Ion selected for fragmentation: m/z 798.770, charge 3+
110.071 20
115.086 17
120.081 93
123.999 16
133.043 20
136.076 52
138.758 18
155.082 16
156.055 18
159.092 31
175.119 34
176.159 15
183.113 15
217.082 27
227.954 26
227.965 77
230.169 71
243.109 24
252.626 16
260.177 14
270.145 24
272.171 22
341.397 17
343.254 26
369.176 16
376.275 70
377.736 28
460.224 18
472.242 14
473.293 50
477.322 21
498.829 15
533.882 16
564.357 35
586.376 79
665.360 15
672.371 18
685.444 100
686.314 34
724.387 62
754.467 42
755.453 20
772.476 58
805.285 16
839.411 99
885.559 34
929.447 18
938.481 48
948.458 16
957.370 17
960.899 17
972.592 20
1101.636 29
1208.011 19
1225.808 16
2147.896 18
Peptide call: [TMT6plex]-SGVLVSLSEQNLVDC[Carbamidomethyl]STK[TMT6plex]
Estimated probability: 0.99
Next best: none in contention
Formula: C96[13C]8H178N24[15N]2O35S | Matched intensity: 50% | Measured neutral mass: 2393.288 Da | Stretches of unproven order: S1-V3, Q10-L12
Labelled peaks: y1 = 376.275, y2 = 477.322, y3 = 564.357, y4 = 724.387, y5 = 839.411, y6 = 938.481, b3 = 473.293, b4 = 586.376, b5 = 685.444, b6 = 772.476, b7 = 885.559, b8 = 972.592, b9 = 1101.636, b6-H2O = 754.467, SE internal = 217.082, QN internal = 243.109, imm. C(cam) = 133.043, cleaved tag = 230.169

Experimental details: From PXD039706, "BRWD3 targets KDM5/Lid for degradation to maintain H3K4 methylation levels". Sample from Drosophila melanogaster. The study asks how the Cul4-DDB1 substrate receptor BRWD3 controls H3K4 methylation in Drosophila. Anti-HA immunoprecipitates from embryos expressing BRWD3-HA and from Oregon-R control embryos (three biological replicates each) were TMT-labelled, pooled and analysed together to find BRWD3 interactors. Sample conditions: material: embryos; time: 18-24 h after egg laying; extract: anti-HA immunoprecipitation; mixed conditions: BRWD3-HA IP and Oregon-R control IP, 3 replicates each. Proteolytic enzyme: trypsin. The spectra come from Orbitrap Fusion, and fragmentation was by HCD.